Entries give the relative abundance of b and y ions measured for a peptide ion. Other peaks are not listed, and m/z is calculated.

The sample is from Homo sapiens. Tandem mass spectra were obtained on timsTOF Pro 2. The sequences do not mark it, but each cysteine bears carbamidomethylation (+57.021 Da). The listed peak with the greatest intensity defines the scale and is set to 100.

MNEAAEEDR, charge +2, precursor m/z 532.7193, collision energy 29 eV
246.091 5 b2
290.146 19 y2
375.133 16 b3
419.188 20 y3
446.170 14 b4
548.231 34 y4
619.268 100 y5
646.250 9 b6
690.305 74 y6
819.348 34 y7
933.391 15 y8

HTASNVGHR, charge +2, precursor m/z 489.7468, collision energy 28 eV
239.114 61 b2
310.151 12 b3
312.178 49 y2
369.199 58 y3
511.226 58 b5
582.311 47 y5
667.316 28 b7
669.343 51 y6
740.380 100 y7
804.375 25 b8
841.427 59 y8

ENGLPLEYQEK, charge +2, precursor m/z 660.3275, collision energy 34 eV
244.093 15 b2
276.155 23 y2
301.114 51 b3
404.214 29 y3
414.198 38 b4
567.277 8 y4
696.320 29 y5
809.404 29 y6
906.457 100 y7
1019.541 31 y8
1044.500 21 b9
1076.562 16 y9